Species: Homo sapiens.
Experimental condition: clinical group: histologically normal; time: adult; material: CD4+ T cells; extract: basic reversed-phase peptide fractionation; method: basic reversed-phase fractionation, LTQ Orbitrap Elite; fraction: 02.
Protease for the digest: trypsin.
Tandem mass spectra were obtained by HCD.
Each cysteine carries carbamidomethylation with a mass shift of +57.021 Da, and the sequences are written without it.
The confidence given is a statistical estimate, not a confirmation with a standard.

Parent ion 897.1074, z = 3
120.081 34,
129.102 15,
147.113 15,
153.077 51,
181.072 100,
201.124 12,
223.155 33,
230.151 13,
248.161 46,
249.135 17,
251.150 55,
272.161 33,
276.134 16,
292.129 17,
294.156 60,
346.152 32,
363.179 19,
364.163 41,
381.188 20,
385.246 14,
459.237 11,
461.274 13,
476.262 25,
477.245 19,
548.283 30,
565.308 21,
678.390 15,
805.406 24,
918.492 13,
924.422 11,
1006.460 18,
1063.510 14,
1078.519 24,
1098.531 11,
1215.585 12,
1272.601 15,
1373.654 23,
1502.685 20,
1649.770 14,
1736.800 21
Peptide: [Carbamyl]-HLSLALFQSFETGHCLNETNVTK
Confidence: high, 99%
Chemical formula: C117H181N33O38S
Calculated mass: 2688.2966 Da
Precursor error: +1.4 ppm
Taxon: Homo sapiens
Precursor neutral mass: 2688.300 Da
Order not shown by the fragments: F7-Q8, N17-T19, N20-V21
Fragment matches: 120.081 is F immonium; 129.102 is y1-H2O; 147.113 is y1; 153.077 is a1; 181.072 is b1; 201.124 is int. LS; 230.151 is y2-H2O; 248.161 is y2; 272.161 is int. SLA; 276.134 is int. FQ; 294.156 is b2; 363.179 is b3-H2O; 381.188 is b3; 385.246 is int. LSLA; 461.274 is y4; 476.262 is b4-H2O; 565.308 is b5; 678.390 is b6; 805.406 is y7; 918.492 is y8; 924.422 is y16-NH3^2; 1006.460 is y17^2; 1078.519 is y9; 1098.531 is y19^2; 1215.585 is y10; 1272.601 is y11; 1373.654 is y12; 1502.685 is y13; 1649.770 is y14; 1736.800 is y15